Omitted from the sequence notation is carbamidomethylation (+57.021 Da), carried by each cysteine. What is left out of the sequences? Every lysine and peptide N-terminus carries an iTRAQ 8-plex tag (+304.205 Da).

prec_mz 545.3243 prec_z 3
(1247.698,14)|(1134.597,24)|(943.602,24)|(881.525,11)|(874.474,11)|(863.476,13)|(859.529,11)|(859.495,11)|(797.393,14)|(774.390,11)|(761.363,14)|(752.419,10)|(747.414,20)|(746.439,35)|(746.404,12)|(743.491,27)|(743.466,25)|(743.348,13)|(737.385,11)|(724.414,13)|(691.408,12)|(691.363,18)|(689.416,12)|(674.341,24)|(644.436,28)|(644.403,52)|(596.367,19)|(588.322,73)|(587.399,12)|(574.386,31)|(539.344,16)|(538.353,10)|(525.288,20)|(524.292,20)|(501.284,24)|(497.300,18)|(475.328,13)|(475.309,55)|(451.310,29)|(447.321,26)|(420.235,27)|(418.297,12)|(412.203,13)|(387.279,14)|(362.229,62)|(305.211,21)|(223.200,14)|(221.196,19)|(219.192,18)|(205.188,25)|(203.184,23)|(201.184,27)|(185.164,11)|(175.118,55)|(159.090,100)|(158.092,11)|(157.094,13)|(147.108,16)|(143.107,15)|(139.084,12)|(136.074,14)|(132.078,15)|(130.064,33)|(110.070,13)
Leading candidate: DRDSLVGSLLVR - very strong, 99%
Modified residues: only the fixed ones | Elemental formula: C63[13C]7H124N21[15N]O22 | Theoretical neutral mass: 1632.9466 Da | Bond coverage: 8 of 11 | Species: Felis catus | Order not shown by the fragments: R2-D3, S4-L5, L10-V11
Ion assignments:
(1247.698,14) b9|(1134.597,24) b8|(943.602,24) y9|(881.525,11) ?|(874.474,11) b5-NH3|(863.476,13) ?|(859.529,11) ?|(859.495,11) ?|(797.393,14) ?|(774.390,11) ?|(761.363,14) b4-NH3|(752.419,10) ?|(747.414,20) ?|(746.439,35) ?|(746.404,12) ?|(743.491,27) ?|(743.466,25) y7|(743.348,13) ?|(737.385,11) ?|(724.414,13) ?|(691.408,12) ?|(691.363,18) b3|(689.416,12) ?|(674.341,24) b3-NH3|(644.436,28) ?|(644.403,52) y6|(596.367,19) ?|(588.322,73) ?|(587.399,12) ?|(574.386,31) ?|(539.344,16) ?|(538.353,10) ?|(525.288,20) ?|(524.292,20) b7(2+)|(501.284,24) ?|(497.300,18) ?|(475.328,13) ?|(475.309,55) ?|(451.310,29) ?|(447.321,26) ?|(420.235,27) b1|(418.297,12) ?|(412.203,13) ?|(387.279,14) y3|(362.229,62) ?|(305.211,21) tag ion|(223.200,14) ?|(221.196,19) ?|(219.192,18) ?|(205.188,25) ?|(203.184,23) ?|(201.184,27) ?|(185.164,11) ?|(175.118,55) y1|(159.090,100) ?|(158.092,11) y1-NH3|(157.094,13) ?|(147.108,16) ?|(143.107,15) ?|(139.084,12) ?|(136.074,14) ?|(132.078,15) ?|(130.064,33) ?|(110.070,13) ?

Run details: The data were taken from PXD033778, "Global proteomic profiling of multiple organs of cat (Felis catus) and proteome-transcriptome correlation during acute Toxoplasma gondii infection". This sample is of Felis catus origin. Experimental condition: time: 7 days post-infection. Digest: trypsin. The instrument was TripleTOF 5600.